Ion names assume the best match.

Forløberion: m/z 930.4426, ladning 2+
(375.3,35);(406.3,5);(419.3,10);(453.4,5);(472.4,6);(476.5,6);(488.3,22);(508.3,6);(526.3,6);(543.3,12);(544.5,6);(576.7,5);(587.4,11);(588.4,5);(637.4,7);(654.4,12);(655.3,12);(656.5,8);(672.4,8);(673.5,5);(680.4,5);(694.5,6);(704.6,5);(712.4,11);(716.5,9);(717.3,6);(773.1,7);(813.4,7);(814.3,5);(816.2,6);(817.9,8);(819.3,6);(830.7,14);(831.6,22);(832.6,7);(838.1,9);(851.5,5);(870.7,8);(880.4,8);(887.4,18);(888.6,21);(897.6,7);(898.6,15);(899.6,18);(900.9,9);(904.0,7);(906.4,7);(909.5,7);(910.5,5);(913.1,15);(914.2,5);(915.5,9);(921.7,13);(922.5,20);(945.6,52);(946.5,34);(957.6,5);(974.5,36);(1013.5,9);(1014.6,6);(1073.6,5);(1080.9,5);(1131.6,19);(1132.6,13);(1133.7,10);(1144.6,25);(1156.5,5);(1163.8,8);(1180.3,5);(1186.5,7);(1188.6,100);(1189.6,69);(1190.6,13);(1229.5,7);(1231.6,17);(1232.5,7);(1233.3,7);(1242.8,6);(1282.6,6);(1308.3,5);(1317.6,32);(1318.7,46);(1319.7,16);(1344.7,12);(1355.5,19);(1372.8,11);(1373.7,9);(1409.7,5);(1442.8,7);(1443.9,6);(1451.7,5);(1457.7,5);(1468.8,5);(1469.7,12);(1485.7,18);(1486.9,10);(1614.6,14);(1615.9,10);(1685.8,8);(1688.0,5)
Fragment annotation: {"375.3": "y3", "488.3": "y4", "587.4": "y5", "716.5": "y6", "831.6": "y7", "945.6": "y8", "1131.6": "y9", "1188.6": "y10", "1317.6": "y11", "773.1": "y13(2+)", "830.7": "y14(2+)", "543.3": "b5", "672.4": "b6", "915.5": "b8", "1144.6": "b10", "1372.8": "b12", "1485.7": "b13", "1614.6": "b14", "1685.8": "b15", "813.4": "y7-H2O", "526.3": "b5-NH3", "654.4": "b6-H2O", "712.4": "b7-NH3", "897.6": "b8-H2O", "898.6": "b8-NH3", "1355.5": "b12-NH3", "1468.8": "b13-NH3", "1344.7": "a12", "887.4": "y15(2+) or a8", "921.7": "parent-H2O(2+)", "588.4": "y5+i", "832.6": "y7+i", "946.5": "y8+i", "1132.6": "y9+i", "1189.6": "y10+i", "1373.7": "b12+i", "1486.9": "b13+i"}
Sequence: SLDNLEGWNDEVIEAR (high, 99%)
PTMs: none; Theoretical neutral mass: 1858.8697 Da; Precursor mass error: +0.5 ppm; Matched intensity: 56%; Measured neutral mass: 1858.871 Da; Stretches of unproven order: S1-L2, N4-L5

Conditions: The study's record names Bathymodiolus thermophilus and Bathymodiolus azoricus. Experimental condition: material: gill tissue. The digestion used trypsin. Fragment m/z values are accurate only to about 0.5.